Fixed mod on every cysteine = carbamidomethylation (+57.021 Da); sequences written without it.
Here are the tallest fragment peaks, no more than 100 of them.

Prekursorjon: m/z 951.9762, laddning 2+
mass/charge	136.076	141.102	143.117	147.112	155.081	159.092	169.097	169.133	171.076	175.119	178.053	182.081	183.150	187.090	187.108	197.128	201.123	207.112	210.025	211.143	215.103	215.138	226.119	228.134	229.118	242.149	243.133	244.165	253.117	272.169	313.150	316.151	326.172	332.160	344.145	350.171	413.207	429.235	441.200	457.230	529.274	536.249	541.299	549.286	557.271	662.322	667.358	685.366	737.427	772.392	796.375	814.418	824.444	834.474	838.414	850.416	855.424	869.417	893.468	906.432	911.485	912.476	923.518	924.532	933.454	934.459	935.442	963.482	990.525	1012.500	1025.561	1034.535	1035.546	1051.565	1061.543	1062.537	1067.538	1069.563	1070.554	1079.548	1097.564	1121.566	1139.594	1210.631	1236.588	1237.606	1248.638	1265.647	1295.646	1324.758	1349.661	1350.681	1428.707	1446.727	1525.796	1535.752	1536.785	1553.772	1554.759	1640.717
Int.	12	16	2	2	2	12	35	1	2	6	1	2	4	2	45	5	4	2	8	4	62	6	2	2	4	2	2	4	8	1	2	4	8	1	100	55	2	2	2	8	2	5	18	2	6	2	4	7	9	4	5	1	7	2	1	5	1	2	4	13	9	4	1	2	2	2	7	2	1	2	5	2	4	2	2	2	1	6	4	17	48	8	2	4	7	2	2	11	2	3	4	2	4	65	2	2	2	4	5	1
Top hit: DVEIPLDSKPVSSWPAY [near certain, 99%]
Theoretical neutral mass: 1901.9411 Da; Error: -1.7 ppm; Bond coverage: 12 of 16; Protein match: Laminin subunit alpha-4 (LAMA4, Q16363); Protein positions: 914-930; Species: Homo sapiens; Measured neutral mass: 1901.938 Da; Order not shown by the fragments: D1-V2, P10-S13
Labelled peaks: imm Y (136.076), int. PA-CO (141.102), imm W (159.092), int. PA (169.097), int. PV-CO (169.133), y1+ (182.081), int. IP-CO (183.150), a2+ (187.108), int. PV (197.128), int. VE-CO (201.123), int. IP (211.143), b2+ (215.103), int. EI-CO (215.138), int. VE (229.118), int. EI (243.133), y2+ (253.117), a3+ (316.151), int. PLD (326.172), y3-H2O+ (332.160), b3+ (344.145), y3+ (350.171), a4+ (429.235), b4+ (457.230), y4+ (536.249), int. PLDSK (541.299), int. PVSSW (557.271), b6+ (667.358), b8+ (869.417), y8+ (906.432), y9+ (1034.535), y10+ (1121.566), y11+ (1236.588), y12+ (1349.661), b13-NH3+ (1350.681), y13-H2O+ (1428.707), y13+ (1446.727), a14+ (1525.796), b14-H2O+ (1535.752), b14+ (1553.772)

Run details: Species of origin: Homo sapiens. Sample conditions: material: lung tissue; clinical group: adjacent non-malignant lung tissue; method: nanoLC-MS/MS, Q Exactive Plus, data-dependent, label-free. Dissociation method: HCD.